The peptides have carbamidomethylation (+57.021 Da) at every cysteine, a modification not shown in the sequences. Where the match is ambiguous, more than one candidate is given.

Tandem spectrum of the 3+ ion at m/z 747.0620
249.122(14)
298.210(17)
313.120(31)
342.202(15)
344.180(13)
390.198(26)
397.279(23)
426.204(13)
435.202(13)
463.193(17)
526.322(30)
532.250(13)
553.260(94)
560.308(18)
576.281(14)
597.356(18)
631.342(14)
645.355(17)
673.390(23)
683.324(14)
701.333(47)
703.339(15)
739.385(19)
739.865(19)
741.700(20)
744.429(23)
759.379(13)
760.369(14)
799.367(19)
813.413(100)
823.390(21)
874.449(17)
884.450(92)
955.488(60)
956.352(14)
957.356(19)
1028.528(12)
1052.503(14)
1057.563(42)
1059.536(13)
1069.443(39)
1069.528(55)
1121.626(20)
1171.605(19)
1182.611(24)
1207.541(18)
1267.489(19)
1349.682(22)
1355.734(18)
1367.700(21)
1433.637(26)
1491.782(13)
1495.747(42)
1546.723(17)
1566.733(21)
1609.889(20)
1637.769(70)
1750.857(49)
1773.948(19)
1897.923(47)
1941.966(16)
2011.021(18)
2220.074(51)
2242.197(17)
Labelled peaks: {"298.21": "b3", "342.20": "internal-IVE", "390.20": "y3", "397.28": "b4", "526.32": "b5", "553.26": "y4", "673.39": "b6", "739.87": "y13-NH3 2+", "744.43": "b7", "813.41": "y6", "884.45": "y7", "955.49": "y8", "1052.50": "y9-NH3", "1057.56": "b10", "1069.53": "y9", "1182.61": "y10", "1349.68": "y12-H2O", "1355.73": "b13", "1367.70": "y12", "1495.75": "y13", "1941.97": "y17"}
Sequences that fit:
#1 AIIVEFAQQGLNAALFYENK (almost certain, 99%)
Modifications: none
Calculated mass: 2238.1685 Da
Mass error: -1.9 ppm
Backbone bonds with an ion: 13 of 19
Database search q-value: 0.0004
Protein: Eukaryotic translation initiation factor 5B (Eif5b, Q05D44)
Protein positions: 789-808
Measured neutral mass: 2238.164 Da
Order taken from the database: A1-I3, Q9-G10, L15-F16, E18-K20

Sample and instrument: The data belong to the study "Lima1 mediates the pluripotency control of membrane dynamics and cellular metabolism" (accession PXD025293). Species: Mus musculus. Sample details: treatment: proximity-dependent biotinylation of Lima1 interactors; extract: anti-biotin antibody enrichment of biotinylated peptides. The proteins were cleaved with trypsin. Note that the instrument was timsTOF Pro. Multiply charged fragments may be listed at their singly charged m/z, since the data were charge-deconvoluted.